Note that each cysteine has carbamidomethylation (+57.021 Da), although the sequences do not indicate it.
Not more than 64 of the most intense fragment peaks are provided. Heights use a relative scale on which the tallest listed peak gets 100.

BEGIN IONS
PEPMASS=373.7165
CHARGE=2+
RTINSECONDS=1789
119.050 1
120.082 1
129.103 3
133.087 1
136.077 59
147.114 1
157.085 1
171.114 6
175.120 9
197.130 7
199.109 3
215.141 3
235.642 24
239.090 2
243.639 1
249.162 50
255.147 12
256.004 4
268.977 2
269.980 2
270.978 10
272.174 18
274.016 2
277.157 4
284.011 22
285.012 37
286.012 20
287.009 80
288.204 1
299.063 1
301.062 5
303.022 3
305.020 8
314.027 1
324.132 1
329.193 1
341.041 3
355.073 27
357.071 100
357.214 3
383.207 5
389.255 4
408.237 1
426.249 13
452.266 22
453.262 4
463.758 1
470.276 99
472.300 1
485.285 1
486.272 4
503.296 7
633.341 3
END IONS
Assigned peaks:
- y1 +R, 175.120
- y2 +P, 272.174
- y4 +PT, 470.276
- y4++, 235.642
- y5 +Y, 633.341
- b2 +LY, 277.157
- y2-NH3, 255.147
- y4-H2O, 452.266
- a2, 249.162
- int. PT-CO, 171.114
- int. PT, 199.109
- imm Y, 136.077
Peptide: LYPTPR (0.80) / anything else (0.20)

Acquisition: This sample is of Homo sapiens origin. Proteins were cut into peptides with trypsin. The fragments were produced by HCD.